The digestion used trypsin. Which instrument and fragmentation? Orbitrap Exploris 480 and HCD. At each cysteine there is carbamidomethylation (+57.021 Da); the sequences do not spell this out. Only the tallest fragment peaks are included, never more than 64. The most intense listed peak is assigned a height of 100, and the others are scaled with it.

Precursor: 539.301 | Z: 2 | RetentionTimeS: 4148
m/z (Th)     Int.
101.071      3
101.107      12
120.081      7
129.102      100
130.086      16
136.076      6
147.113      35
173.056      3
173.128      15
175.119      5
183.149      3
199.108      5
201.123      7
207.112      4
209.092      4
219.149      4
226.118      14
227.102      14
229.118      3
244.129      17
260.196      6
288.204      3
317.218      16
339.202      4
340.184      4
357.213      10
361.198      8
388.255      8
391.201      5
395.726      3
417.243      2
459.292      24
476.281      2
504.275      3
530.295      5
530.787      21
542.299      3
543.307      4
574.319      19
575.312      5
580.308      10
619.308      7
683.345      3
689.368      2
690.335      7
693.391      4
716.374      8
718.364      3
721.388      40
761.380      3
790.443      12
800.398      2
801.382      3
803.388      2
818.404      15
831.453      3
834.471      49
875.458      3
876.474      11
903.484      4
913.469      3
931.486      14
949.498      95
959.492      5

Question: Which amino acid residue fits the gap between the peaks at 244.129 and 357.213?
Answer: Measured gap 113.084 versus residue mass 113.084: a match to leucine or isoleucine (L/I).

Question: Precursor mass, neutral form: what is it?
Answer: First m/z − 1.00728, then × 2: 1076.587 Da.

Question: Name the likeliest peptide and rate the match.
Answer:
1) KDLFDAAGLK, 99%

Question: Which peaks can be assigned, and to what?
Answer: y1-H2O (129.102), y9 (949.498), y8 (834.471), y7 (721.388), y1 (147.113), y5 (459.292), prec-NH3++ (530.787), y6 (574.319), b2 (244.129), y1-NH3 (130.086), y3 (317.218), b8 (818.404), b2-H2O (226.118), b9 (931.486), b2-NH3 (227.102), a1 (101.107), b3 (357.213), y7++ (361.198), y4 (388.255), b5 (619.308), imm(F) (120.081), internal DL-CO (201.123), y2 (260.196), prec-H2O++ (530.295), b3-NH3 (340.184), b3-H2O (339.202), b7 (761.380), b9-H2O (913.469), internal DL (229.118), b8-NH3 (801.382), b8-H2O (800.398)

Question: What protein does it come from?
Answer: Mannitol-binding component of ABC transporter (mtlE, Q1MBH6, Rhizobium johnstonii), residues 143 to 152 (other genes whose proteins hold it: 19).

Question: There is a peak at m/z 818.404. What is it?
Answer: The ion b8 accounts for m/z 818.404: the first 8 residues (KDLFDAAG), charge 1+.